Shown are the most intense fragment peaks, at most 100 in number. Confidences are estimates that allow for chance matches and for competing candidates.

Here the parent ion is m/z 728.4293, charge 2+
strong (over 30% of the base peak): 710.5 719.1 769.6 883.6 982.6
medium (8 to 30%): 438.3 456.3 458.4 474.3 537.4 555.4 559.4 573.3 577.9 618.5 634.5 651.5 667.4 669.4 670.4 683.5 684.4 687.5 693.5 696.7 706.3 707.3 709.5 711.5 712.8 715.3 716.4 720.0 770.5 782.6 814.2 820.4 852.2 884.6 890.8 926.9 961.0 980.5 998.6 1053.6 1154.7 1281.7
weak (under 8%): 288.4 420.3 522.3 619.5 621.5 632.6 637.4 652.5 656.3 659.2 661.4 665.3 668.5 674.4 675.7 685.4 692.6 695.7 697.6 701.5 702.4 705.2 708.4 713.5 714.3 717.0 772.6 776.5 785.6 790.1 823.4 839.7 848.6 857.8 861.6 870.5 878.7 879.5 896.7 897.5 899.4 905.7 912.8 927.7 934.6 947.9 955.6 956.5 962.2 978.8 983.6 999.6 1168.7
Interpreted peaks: 883.6 [y8]; 719.1 [precursor-H2O++]; 769.6 [y7]; 982.6 [y9]; 687.5 [b7]; 573.3 [b6]; 559.4 [y5]; 1053.6 [y10]; 555.4 [b6-H2O]; 1154.7 [y11]; 456.3 [b5-H2O]; 458.4 [y4]; 670.4 [b7-NH3]; 1281.7 [b13]; 669.4 [b7-H2O]; 634.5 [y12++]; 980.5 [b10-H2O]; 577.9 [y11++]; 884.6 [y8 M+1]; 998.6 [b10]; 474.3 [b5]; 770.5 [y7 M+1]; 897.5 [b9]; 879.5 [b9-H2O]; 1168.7 [b12]; 999.6 [b10 M+1]; 983.6 [y9 M+1]
Peptide matches:
#1 STITAVNPITGLIR, 99%
PTMs: none; Intensity explained: 47%; Cleavages seen: 10 of 13; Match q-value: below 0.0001; Neutral mass: 1454.844 Da

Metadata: Taxonomy: Magallana gigas. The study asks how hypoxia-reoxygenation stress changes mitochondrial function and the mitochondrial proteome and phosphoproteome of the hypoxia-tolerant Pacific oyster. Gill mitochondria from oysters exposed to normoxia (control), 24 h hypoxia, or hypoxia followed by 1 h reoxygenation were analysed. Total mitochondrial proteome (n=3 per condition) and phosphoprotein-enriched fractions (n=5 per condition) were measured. Conditions of this sample: material: gill mitochondria; extract: phosphoprotein-enriched mitochondrial proteins. Cleaved with trypsin. Fragment m/z values are accurate only to about 0.5.